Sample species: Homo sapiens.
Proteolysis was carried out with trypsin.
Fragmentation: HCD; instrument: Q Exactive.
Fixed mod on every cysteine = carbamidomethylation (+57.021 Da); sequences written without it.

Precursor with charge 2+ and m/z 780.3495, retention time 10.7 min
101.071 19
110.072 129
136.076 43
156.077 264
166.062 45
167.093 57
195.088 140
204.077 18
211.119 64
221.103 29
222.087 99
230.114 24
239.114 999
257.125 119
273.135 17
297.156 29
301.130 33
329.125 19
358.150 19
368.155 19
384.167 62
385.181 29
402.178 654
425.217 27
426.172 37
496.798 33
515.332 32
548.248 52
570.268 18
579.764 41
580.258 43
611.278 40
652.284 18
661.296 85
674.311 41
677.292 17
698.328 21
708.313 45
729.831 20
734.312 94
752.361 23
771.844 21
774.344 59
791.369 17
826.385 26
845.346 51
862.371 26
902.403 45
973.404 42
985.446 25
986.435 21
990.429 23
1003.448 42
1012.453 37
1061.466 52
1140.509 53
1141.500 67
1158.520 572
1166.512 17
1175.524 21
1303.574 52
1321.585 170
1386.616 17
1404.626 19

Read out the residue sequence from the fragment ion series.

Precursor record: m/z 780.3495 | charge 2+ | neutral mass 1558.684 Da.

y series (read from the C-terminus; start 19.018, water plus a proton):
y1 156.077: +137.059 = H
y2 257.125: +101.048 = T
y3 385.181: +128.056 = Q
y4 548.248: +163.067 = Y
y5 677.292: +129.044 = E
y6 734.312: +57.020 = G
y7 862.371: +128.059 = Q
y8 990.429: +128.058 = Q
y9 1061.466: +71.037 = A
y10 1158.520: +97.054 = P
y11 1321.585: +163.065 = Y
Step from the last y ion to MH+: 238.11 = perhaps H + T (order unknown)

b series, read from the N-terminus, starting from a proton (1.007):
b2 239.114: +238.107 = perhaps H + T (order unknown)
b3 402.178: +163.064 = Y
b5 570.268: +168.090 = perhaps A + P (order unknown)
b6 698.328: +128.060 = Q
b7 826.385: +128.057 = Q
b 1012.453: +186.068 = perhaps W, or A + D, or E + G (order unknown)
b 1175.524: +163.071 = Y
b 1303.574: +128.050 = Q
b 1404.626: +101.052 = T
Remainder from the last b ion to MH+ minus water: 137.06 = H

What the steps support is <gap 238.107>YPAQQGEYQTH; they leave the rest open.

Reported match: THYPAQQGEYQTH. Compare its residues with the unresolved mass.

The gap of 238.107 is TH, calculated 238.107.
The whole peptide comes to 1558.680 Da, against 1558.684 measured.

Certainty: very strong
Fragment assignments: 101.07 (immonium Q) | 110.07 (immonium H) | 136.08 (immonium Y) | 156.08 (y1) | 211.12 (a2) | 221.10 (b2-H2O) | 230.11 (internal-QT) | 239.11 (b2) | 257.13 (y2) | 273.14 (internal-HY-CO) | 297.16 (internal-PAQ) | 301.13 (internal-HY) | 368.16 (y3-NH3) | 384.17 (b3-H2O) | 385.18 (y3) | 402.18 (b3) | 425.22 (internal-PAQQ) | 548.25 (y4) | 570.27 (b5) | 579.76 (y10(2+)) | 611.28 (internal-PAQQGE) | 652.28 (b11(2+)) | 661.30 (y11(2+)) | 677.29 (y5) | 698.33 (b6) | 729.83 (y12(2+)) | 734.31 (y6) | 826.39 (b7) | 845.35 (y7-NH3) | 862.37 (y7) | 973.40 (y8-NH3) | 990.43 (y8) | 1012.45 (b9) | 1061.47 (y9) | 1140.51 (y10-H2O) | 1141.50 (y10-NH3) | 1158.52 (y10) | 1175.52 (b10) | 1303.57 (b11) | 1321.59 (y11) | 1386.62 (b12-H2O) | 1404.63 (b12)